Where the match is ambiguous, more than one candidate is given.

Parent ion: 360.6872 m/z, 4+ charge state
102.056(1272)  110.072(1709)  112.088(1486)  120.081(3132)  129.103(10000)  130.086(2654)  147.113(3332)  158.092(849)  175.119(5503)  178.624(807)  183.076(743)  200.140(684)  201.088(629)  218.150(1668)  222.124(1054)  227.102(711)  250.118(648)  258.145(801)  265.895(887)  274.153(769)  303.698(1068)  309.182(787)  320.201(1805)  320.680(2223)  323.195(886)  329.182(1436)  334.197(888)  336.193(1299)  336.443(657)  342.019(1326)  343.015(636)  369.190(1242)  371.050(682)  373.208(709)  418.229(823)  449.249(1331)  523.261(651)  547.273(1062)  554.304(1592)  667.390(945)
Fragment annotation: y1 +K 147.113 | y2 +A 218.150 | y4 +AE 418.229 | y5 +E 547.273 | b3++ +RKA 178.624 | y1-H2O 129.103 | y1-NH3 130.086 | y2-H2O 200.140 | y3-H2O 329.182 | b5-H3PO4 554.304 | b6-H3PO4 667.390 | b6-H3PO4++ 334.197 | prec-H3PO4++++ 336.193 | immonium E 102.056 | immonium R-NH3 112.088 | prec-H3PO4++++ isotope 336.443
Candidate peptides:
#1 RKAS[Phospho]EIKEAEAK - 99%
Elemental formula: C57H103N18O23P; Theoretical neutral mass: 1438.7181 Da; Error: +1.1 ppm; Explained intensity: 50%; Cleavages seen: 5 of 11; Observed mass: 1438.720 Da

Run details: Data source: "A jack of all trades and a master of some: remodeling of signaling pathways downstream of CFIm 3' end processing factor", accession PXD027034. Sampled organism(s): Homo sapiens. The sample: material: cultured cells (cell line). Instrument for these spectra: Q Exactive HF.